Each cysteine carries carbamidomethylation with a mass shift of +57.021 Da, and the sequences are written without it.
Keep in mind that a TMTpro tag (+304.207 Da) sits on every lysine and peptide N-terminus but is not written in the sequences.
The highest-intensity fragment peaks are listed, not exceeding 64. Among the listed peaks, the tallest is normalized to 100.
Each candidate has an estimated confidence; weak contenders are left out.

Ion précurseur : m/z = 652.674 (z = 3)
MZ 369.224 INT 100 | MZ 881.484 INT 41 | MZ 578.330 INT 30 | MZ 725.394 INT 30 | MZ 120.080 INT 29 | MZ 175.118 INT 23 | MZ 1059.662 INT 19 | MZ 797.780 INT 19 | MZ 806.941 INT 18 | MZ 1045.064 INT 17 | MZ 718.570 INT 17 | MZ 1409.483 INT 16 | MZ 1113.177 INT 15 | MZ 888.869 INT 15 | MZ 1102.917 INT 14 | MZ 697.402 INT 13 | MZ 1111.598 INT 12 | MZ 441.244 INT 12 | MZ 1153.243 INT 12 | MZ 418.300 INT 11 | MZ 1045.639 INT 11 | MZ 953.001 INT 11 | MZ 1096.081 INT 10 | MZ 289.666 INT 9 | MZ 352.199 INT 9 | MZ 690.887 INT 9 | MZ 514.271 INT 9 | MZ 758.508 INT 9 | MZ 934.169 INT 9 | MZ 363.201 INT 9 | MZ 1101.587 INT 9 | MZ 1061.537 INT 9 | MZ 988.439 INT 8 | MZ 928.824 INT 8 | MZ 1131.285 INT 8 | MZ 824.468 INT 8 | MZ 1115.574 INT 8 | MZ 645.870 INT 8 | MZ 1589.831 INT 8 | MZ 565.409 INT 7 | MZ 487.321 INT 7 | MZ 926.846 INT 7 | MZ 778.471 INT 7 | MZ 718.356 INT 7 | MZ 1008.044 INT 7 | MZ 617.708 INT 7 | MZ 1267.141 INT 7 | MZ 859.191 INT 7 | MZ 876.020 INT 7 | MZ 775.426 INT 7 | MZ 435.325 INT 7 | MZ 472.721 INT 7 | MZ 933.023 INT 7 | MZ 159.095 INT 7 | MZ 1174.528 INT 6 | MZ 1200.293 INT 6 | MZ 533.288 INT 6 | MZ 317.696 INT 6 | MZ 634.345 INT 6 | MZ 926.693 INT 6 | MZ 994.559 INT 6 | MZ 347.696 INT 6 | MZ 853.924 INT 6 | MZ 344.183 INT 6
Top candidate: LCFVGLMSM[+15.9949]IDPPR
Confidence in the match: 55%
Next best: LCFVGLM[+15.9949]SMIDPPR 45%
Marked peaks for the leading candidate: 120.08 is imm(F); 175.12 is y1; 352.20 is y3-NH3; 369.22 is y3; 418.30 is b1; 472.72 is y8-H2O^2+; 578.33 is b2; 697.40 is a3; 725.39 is b3; 824.47 is b4; 881.48 is b5; 994.56 is b6

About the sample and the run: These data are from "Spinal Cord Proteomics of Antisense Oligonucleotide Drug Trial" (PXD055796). The sample was sourced from Homo sapiens. Peptides were generated by digestion with trypsin. Fragmentation: HCD; instrument: Orbitrap Astral.